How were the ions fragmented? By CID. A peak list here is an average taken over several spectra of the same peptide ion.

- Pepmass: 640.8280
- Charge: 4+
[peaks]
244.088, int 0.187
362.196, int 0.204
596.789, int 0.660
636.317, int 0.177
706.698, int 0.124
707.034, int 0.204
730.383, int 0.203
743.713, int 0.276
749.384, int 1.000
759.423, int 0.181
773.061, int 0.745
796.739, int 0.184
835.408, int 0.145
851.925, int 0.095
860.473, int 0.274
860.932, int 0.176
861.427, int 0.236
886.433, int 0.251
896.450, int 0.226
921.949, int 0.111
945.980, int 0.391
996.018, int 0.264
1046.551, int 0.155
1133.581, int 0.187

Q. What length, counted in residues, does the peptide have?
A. 25 amino acid residues.

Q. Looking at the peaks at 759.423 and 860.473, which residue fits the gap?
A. A difference of 101.050 is observed; it matches threonine (T), residue mass 101.048.

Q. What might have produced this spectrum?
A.
1. GDAAGAQVVAHELAHSWTGNLITNK (0.99)

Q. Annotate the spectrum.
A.
m/z 244.088: b3
m/z 362.196: y3
m/z 636.317: parent-H2O⁴⁺
m/z 706.698: y19³⁺
m/z 707.034: y19³⁺ M+1
m/z 730.383: y20³⁺
m/z 749.384: y21³⁺
m/z 759.423: y7
m/z 773.061: y22³⁺
m/z 796.739: y23³⁺
m/z 851.925: y15-H2O²⁺
m/z 860.473: y8
m/z 860.932: y15²⁺
m/z 861.427: y15²⁺ M+1
m/z 896.450: y16²⁺
m/z 945.980: y17²⁺
m/z 1046.551: y9
m/z 1133.581: y10

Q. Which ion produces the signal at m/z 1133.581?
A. The peak at m/z 1133.581 is assigned to y10, which represents the last 10 residues (SWTGNLITNK), charge 1+.

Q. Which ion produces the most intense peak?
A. Peak m/z 749.384 -> y21³⁺: the last 21 residues (GAQVVAHELAHSWTGNLITNK), charge 3+.

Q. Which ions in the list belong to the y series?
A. y3, y7, y8, y9, y10, y15, y16, y17, y19, y20, y21, y22 and y23.